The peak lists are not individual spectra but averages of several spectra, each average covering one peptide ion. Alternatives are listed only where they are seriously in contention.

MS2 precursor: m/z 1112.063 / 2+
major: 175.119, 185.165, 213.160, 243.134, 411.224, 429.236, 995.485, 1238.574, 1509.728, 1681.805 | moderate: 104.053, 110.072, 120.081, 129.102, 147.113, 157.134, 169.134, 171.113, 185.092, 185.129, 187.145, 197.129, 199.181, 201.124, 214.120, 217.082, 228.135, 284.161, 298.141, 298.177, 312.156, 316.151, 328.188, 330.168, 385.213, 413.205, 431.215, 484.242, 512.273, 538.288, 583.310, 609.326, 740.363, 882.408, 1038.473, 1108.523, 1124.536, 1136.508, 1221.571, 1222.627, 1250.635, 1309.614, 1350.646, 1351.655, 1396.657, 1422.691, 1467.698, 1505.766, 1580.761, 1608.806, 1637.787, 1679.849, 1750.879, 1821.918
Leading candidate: IVDTLTASALNEPSAMAAALEL with a sodium ion in place of a proton (+21.982 Da) (unlocalised)
Posterior probability: 99%
From protein: Malonyl CoA-acyl carrier protein transacylase (fabD, P0AAI9)
Taxon: Escherichia coli
Labelled peaks:
mz,ion
104.05,M immonium
157.13,int(AL-CO)
185.09,int(PS)
185.13,int(AL)
185.17,a2
213.16,b2
214.12,int(AAA)
217.08,int(DT)
228.14,int(LN)
243.13,int(LE)
298.14,int(VDT-H2O)
312.16,int(DTL-H2O)
316.15,int(VDT)
328.19,b3
330.17,int(DTL)
385.21,int(AALE)
411.22,b4-H2O
429.24,b4
431.22,int(DTLT)
538.29,y5
609.33,y6
740.36,y7
995.49,y10
1124.54,y11
1238.57,y12
1351.66,y13
1422.69,y14
1509.73,y15
1580.76,y16
1681.81,y17

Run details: The sample comes from Escherichia coli. Which fragmentation method? HCD.